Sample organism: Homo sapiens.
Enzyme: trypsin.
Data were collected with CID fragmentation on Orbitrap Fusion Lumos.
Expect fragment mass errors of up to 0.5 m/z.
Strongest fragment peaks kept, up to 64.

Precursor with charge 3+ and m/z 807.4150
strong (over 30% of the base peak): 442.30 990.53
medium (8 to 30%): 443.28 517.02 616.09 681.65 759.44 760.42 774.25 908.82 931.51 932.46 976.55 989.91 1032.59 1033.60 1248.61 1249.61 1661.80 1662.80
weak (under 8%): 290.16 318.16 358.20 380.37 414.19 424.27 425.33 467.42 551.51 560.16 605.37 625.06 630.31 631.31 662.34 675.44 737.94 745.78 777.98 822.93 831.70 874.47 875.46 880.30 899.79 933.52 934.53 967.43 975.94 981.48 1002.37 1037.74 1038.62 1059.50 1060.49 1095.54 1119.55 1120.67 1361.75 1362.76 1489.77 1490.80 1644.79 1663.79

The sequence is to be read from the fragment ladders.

Precursor m/z 807.4150, charge 3+, neutral mass 2419.223 Da.

y series read C-terminus first; origin at water plus a proton (19.018):
y? 442.30: +423.28 = an unread stretch
y? 605.37: +163.07 = Y
y? 662.34: +56.97 = G
y? 759.44: +97.10 = P
y? 874.47: +115.03 = D
y? 931.51: +57.04 = G
y? 1059.50: +127.99 = Q
From the end of the y ladder to the whole peptide (MH+): 1360.73 = an unread stretch

Reading from the N-terminal end, the b series starts at a proton (1.007):
b1 358.20: +357.19 = Q with the terminal +229.16
b? 675.44: +317.24 = possibly M + W (order not shown)
b? 933.52: +258.08 = tentatively E + E
b? 1032.59: +99.07 = V
b? 1119.55: +86.96 = S
b? 1248.61: +129.06 = E
b? 1361.75: +113.14 = L/I
b? 1489.77: +128.02 = Q
b? 1661.80: +172.03 = possibly A + T, or D + G (order not shown)

Result: [+229.1629]-Q<gap 317.24><gap 258.08>VSELQGDPGY<gap 423.28>, incomplete where a mass is shown. Each L may be isoleucine.

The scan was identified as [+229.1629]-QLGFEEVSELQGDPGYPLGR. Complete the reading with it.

LGF accounts for the 317.24 gap (calc. 317.174).
EE accounts for the 258.08 gap (calc. 258.085).
PLGR accounts for the 423.28 gap (calc. 423.259).
Total: 2419.222 Da calculated, 2419.223 Da from the precursor.

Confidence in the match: very high, 99%
Ion assignments: b1 at 358.20, y7++ at 380.37, y4-H2O at 424.27, y4 at 442.30, y4 isotope at 443.28, b7++ at 517.02, y5 at 605.37, y6 at 662.34, b4 at 675.44, b10++ at 681.65, y7 at 759.44, y7 isotope at 760.42, b12++ at 774.25, y8 at 874.47, y8 isotope at 875.46, b15++ at 908.82, y9 at 931.51, y9 isotope at 932.46, b6 at 933.52, b6 isotope at 934.53, b16++ at 989.91, b7 at 1032.59, y10 at 1059.50, y10 isotope at 1060.49, b8 at 1119.55, b9 at 1248.61, b9 isotope at 1249.61, b10 at 1361.75, b11 at 1489.77, b11 isotope at 1490.80, b13-NH3 at 1644.79, b13 at 1661.80